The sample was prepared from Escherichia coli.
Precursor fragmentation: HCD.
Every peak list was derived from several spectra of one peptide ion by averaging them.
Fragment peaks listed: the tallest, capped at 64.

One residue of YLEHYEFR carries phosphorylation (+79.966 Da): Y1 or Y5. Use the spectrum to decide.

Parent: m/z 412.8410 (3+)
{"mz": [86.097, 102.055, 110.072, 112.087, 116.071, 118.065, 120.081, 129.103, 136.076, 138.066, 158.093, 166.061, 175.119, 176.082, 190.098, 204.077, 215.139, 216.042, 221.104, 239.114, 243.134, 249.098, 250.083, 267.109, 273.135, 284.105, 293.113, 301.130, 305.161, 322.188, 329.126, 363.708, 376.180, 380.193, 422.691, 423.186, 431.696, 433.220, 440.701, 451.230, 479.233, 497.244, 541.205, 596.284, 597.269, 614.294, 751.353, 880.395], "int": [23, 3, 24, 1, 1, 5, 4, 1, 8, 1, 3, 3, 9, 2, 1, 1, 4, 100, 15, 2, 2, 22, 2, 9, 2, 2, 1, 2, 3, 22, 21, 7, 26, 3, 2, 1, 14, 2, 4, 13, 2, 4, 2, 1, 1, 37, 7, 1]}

The site is Y1, and the peptide is written Y[Phospho]LEHYEFR. The fragment evidence, y5^2 at 376.180, y4 at 614.294 and y5 at 751.353, agrees with Y1 but not with Y5.

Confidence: 99%
Fragment matches: 216.042 a1, 614.294 y4, 376.180 y5^2, 110.072 imm. H, 86.097 imm. L/I, 322.188 y2, 249.098 internal-EH-H2O, 329.126 a2, 431.696 y6-H2O^2, 451.230 y3, 267.109 internal-EH, 175.119 y1, 136.076 imm. Y, 751.353 y5, 215.139 internal-LE-CO, 497.244 y7^2, 440.701 y6^2, 120.081 imm. F, 305.161 y2-NH3, 158.093 y1-NH3, 380.193 internal-LEH, 102.055 imm. E, 301.130 internal-HY, 273.135 internal-HY-CO, 433.220 y3-H2O, 239.114 internal-EH-CO, 243.134 internal-LE, 880.395 y6, 293.113 internal-YE, 112.087 imm. R-NH3, 596.284 y4-H2O, 597.269 y4-NH3